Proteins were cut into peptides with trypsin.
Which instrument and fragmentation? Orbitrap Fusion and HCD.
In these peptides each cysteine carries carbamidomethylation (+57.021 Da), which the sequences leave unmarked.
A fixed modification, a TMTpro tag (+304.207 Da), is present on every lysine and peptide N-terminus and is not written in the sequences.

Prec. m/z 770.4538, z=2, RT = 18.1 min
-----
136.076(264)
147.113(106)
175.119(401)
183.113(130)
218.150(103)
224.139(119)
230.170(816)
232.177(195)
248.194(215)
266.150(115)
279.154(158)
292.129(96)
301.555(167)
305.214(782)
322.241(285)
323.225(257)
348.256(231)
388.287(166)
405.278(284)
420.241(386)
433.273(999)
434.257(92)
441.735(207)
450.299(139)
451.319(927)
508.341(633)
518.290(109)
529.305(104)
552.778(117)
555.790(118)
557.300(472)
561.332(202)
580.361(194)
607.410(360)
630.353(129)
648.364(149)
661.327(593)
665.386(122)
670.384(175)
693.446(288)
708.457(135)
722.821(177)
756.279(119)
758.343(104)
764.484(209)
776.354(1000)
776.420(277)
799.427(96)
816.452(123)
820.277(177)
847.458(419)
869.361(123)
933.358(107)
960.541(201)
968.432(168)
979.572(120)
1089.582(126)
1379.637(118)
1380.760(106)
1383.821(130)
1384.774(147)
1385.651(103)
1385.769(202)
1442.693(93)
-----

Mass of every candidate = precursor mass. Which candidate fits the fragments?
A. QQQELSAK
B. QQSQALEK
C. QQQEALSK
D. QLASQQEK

Chosen: B (QQSQALEK).

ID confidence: 99%
Marked peaks:
b1+ 433.273
y1+ 451.319
whole tag 305.214
b5+ 847.458
y3+ 693.446
a1+ 405.278
b4+ 776.420
y4+ 764.484
b2+ 561.332
b6+ 960.541
y2+ 580.361
b3+ 648.364
b3-H2O+ 630.353
b7+ 1089.582
y6+ 979.572